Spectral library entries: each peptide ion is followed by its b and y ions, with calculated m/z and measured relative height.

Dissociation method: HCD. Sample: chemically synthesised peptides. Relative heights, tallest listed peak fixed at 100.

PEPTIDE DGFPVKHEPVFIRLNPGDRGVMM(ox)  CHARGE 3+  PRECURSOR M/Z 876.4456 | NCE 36
166.053	7	y(1)
173.056	5	b(2)
297.094	10	y(2)
320.124	52	b(3)
417.177	37	b(4)
504.251	4	b(9)(2+)
516.245	10	b(5)
609.285	20	y(5)
627.319	3	b(11)(2+)
631.311	3	y(11)(2+)
687.853	3	y(12)(2+)
818.454	4	b(14)(2+)
859.447	100	y(15)(2+)
875.475	5	b(15)(2+)
878.386	11	y(8)
910.442	13	b(8)
923.969	42	y(16)(2+)
952.513	11	b(17)(2+)
992.498	82	y(17)(2+)
1010.026	7	b(18)(2+)
1056.546	27	y(18)(2+)
1105.513	3	y(10)
1106.080	7	y(19)(2+)
1106.563	16	b(10)
1154.606	15	y(20)(2+)

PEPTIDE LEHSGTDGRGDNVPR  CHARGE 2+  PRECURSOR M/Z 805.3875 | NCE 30
272.172	11	y(2)
435.731	10	y(8)(2+)
485.283	88	y(4)
684.324	100	y(13)(2+)
740.321	43	b(7)
870.454	59	y(8)
1125.492	63	b(11)
1338.603	9	b(13)

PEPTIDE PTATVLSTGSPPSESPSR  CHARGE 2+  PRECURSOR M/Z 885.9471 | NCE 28
175.119	3	y(1)
199.108	11	b(2)
270.145	17	b(3)
359.204	11	y(3)
371.193	35	b(4)
446.236	18	y(4)
470.261	36	b(5)
575.278	3	y(5)
583.345	31	b(6)
651.320	1	y(13)(2+)
662.310	3	y(6)
670.377	9	b(7)
759.363	7	y(7)
771.425	3	b(8)
828.446	5	b(9)
856.416	100	y(8)
915.478	13	b(10)
943.448	23	y(9)
1000.469	64	y(10)
1101.517	43	y(11)
1188.549	93	y(12)
1301.633	83	y(13)
1325.658	3	b(14)
1400.702	17	y(14)
1501.749	11	y(15)
1572.786	6	y(16)
1673.834	1	y(17)

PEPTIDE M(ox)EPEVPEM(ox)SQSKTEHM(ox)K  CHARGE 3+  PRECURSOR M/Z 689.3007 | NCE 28
277.085	43	b(2)
294.148	5	y(2)
374.138	4	b(3)
431.207	4	y(3)
438.716	1	y(7)(2+)
503.181	4	b(4)
546.261	1	y(9)(2+)
560.250	1	y(4)
602.249	5	b(5)
619.779	2	y(10)(2+)
661.297	3	y(5)
684.300	2	y(11)(2+)
732.827	72	y(12)(2+)
782.361	21	y(13)(2+)
789.392	2	y(6)
846.882	6	y(14)(2+)
876.424	4	y(7)
895.408	100	y(15)(2+)
959.930	2	y(16)(2+)
1004.483	1	y(8)
1091.515	3	y(9)
1238.550	1	y(10)
1464.646	6	y(12)

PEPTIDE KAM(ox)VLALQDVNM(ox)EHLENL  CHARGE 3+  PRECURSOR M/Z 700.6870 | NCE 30
132.102	26	y(1)
200.139	11	b(2)
246.145	22	y(2)
315.686	9	b(6)(2+)
347.175	5	b(3)
372.228	10	b(7)(2+)
446.243	13	b(4)
493.771	15	b(9)(2+)
559.327	30	b(5)
625.330	6	y(5)
630.364	100	b(6)
743.448	62	b(7)
754.373	6	y(6)
806.895	6	b(14)(2+)
863.437	9	b(15)(2+)
871.507	10	b(8)
901.408	11	y(7)
927.958	31	b(16)(2+)
984.979	10	b(17)(2+)
986.534	54	b(9)
1015.451	31	y(8)
1114.520	6	y(9)
1229.547	10	y(10)

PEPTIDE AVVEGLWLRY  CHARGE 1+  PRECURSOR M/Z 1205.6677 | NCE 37
171.113	51	b(2)
270.181	39	b(3)
338.182	24	y(2)
399.224	26	b(4)
451.266	13	y(3)
456.245	69	b(5)
569.329	42	b(6)
637.346	11	y(4)
750.430	7	y(5)
755.409	26	b(7)
807.451	100	y(6)
868.493	9	b(8)
936.494	4	y(7)
1024.594	22	b(9)
1035.562	4	y(8)